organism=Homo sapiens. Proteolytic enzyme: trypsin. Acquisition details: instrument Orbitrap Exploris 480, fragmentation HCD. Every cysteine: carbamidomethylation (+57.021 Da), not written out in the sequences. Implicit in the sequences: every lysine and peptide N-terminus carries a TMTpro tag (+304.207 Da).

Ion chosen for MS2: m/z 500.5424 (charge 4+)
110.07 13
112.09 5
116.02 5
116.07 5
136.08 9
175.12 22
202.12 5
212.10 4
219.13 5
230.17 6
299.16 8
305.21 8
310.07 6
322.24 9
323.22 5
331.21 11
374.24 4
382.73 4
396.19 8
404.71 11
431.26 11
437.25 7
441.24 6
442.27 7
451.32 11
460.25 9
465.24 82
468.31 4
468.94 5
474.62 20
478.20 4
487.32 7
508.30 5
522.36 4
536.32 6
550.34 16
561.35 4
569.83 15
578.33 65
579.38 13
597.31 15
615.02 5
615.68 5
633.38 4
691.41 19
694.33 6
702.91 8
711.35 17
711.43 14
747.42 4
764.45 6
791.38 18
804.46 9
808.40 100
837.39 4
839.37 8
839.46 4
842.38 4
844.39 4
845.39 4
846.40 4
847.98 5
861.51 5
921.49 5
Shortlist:
1. SGEPPRPLPPAAPRPR [90%]
Precursor mass error: -2.1 ppm | Cleavages seen: 7 of 15 | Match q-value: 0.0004 | Protein match: Latent-transforming growth factor beta-binding protein 2 (LTBP2, Q14767) | Species: Homo sapiens | Order not shown by the fragments: G2-E3, P5-R6, P7-L8, P10-P15
Fragment annotation:
110.07 13 unassigned
112.09 5 immonium R-NH3
116.02 5 unassigned
116.07 5 unassigned
136.08 9 unassigned
175.12 22 y1
202.12 5 unassigned
212.10 4 unassigned
219.13 5 unassigned
230.17 6 unassigned
299.16 8 unassigned
305.21 8 tag ion
310.07 6 unassigned
322.24 9 unassigned
323.22 5 unassigned
331.21 11 unassigned
374.24 4 unassigned
382.73 4 y7^2
396.19 8 unassigned
404.71 11 unassigned
431.26 11 y8^2
437.25 7 unassigned
441.24 6 unassigned
442.27 7 y12^3
451.32 11 unassigned
460.25 9 unassigned
465.24 82 unassigned
468.31 4 unassigned
468.94 5 unassigned
474.62 20 y13^3
478.20 4 unassigned
487.32 7 unassigned
508.30 5 y4-NH3
522.36 4 unassigned
536.32 6 y10^2
550.34 16 unassigned
561.35 4 unassigned
569.83 15 b8^2
578.33 65 unassigned
579.38 13 unassigned
597.31 15 unassigned
615.02 5 unassigned
615.68 5 unassigned
633.38 4 unassigned
691.41 19 unassigned
694.33 6 unassigned
702.91 8 y13-NH3^2
711.35 17 unassigned
711.43 14 y13^2
747.42 4 y7-NH3
764.45 6 y7
791.38 18 unassigned
804.46 9 y15^2
808.40 100 unassigned
837.39 4 unassigned
839.37 8 unassigned
839.46 4 unassigned
842.38 4 unassigned
844.39 4 unassigned
845.39 4 unassigned
846.40 4 unassigned
847.98 5 unassigned
861.51 5 y8
921.49 5 unassigned